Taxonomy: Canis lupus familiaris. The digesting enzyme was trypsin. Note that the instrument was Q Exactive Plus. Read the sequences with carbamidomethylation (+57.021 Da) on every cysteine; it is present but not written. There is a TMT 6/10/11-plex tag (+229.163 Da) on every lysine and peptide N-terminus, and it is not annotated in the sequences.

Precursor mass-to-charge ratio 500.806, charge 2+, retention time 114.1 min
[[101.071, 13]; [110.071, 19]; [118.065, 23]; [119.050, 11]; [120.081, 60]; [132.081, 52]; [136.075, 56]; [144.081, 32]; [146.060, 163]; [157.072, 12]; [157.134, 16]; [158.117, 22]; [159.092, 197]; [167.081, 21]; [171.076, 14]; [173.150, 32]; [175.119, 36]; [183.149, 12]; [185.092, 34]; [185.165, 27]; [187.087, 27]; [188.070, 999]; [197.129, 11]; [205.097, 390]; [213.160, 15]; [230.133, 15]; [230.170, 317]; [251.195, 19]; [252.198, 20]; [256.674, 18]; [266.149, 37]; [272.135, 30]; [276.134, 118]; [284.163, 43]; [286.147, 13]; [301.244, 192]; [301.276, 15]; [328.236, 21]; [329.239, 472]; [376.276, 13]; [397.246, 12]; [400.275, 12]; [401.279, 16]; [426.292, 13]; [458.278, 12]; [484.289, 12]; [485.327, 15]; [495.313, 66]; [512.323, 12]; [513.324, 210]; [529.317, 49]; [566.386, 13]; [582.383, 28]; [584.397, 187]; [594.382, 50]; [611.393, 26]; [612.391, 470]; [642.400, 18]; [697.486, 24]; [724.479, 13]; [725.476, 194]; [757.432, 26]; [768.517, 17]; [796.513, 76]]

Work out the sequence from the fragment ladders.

From precursor m/z 500.806 and charge 2+, the neutral mass comes to 999.597 Da.

b ladder, read from the N-terminal end, beginning with a proton (1.007):
b1 329.239: +328.232 = V with the terminal +229.16
b2 426.292: +97.053 = P
b3 513.324: +87.032 = S
b4 612.391: +99.067 = V
b5 725.476: +113.085 = L/I
b6 796.513: +71.037 = A
Going from the last b ion to the whole peptide (MH+ minus water): 186.08 = W

The matched peptide reads VPSVLAW and has a calculated mass of 999.596 Da. The steps do not tell L from I, so the letters chosen there are not shown by the ladders.

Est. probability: 99%
Interpreted peaks: 159.092 (Imm-W) | 167.081 (internal PS-H2O) | 185.092 (internal PS) | 185.165 (internal VL-CO) | 187.087 (y1-H2O) | 205.097 (y1) | 213.160 (internal VL) | 230.170 (cleaved tag) | 266.149 (internal PSV-H2O) | 276.134 (y2) | 284.163 (internal PSV) | 301.244 (a1) | 329.239 (b1) | 397.246 (internal PSVL) | 426.292 (b2) | 485.327 (a3) | 495.313 (b3-H2O) | 513.324 (b3) | 584.397 (a4) | 594.382 (b4-H2O) | 612.391 (b4) | 697.486 (a5) | 725.476 (b5) | 768.517 (a6) | 796.513 (b6)